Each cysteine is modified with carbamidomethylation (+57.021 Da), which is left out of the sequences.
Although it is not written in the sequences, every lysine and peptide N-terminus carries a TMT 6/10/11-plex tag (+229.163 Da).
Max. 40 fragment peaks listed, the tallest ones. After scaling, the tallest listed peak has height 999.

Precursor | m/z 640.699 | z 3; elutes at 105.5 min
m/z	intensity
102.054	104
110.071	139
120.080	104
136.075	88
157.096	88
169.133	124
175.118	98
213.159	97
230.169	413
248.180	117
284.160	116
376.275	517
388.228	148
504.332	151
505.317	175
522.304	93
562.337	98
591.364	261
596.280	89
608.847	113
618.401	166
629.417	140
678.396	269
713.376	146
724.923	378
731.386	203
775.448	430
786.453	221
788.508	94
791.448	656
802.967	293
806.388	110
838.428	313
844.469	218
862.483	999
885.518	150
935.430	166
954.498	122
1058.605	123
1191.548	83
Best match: YLLGDAPVSPSSQK 0.99
Mods: only the fixed ones; Molecular formula: C81[13C]8H144N18[15N]2O26; Calculated monoisotopic mass: 1919.0770 Da; Intensity explained: 52%; Bonds covered: 8 of 13; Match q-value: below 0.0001; Protein's organism: Felis catus; Order not fixed by the main ion series: Y1-D5, P7-V8
Ion assignments:
862.483 → b6
791.448 → b5
376.275 → y1
775.448 → y5
230.169 → intact tag
678.396 → y4
591.364 → y3
844.469 → b6-H2O
504.332 → y2
388.228 → y5++
1058.605 → b8
284.160 → internal PVS
136.075 → Y immonium

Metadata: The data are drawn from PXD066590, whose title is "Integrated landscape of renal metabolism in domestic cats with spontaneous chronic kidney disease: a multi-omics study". Organism(s): Felis catus. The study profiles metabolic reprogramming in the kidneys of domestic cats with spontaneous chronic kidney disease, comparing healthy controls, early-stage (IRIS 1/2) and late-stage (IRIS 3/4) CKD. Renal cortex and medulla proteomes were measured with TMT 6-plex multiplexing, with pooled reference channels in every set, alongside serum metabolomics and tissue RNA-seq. Digestion of the proteins employed trypsin. Instrument | Orbitrap Fusion Lumos.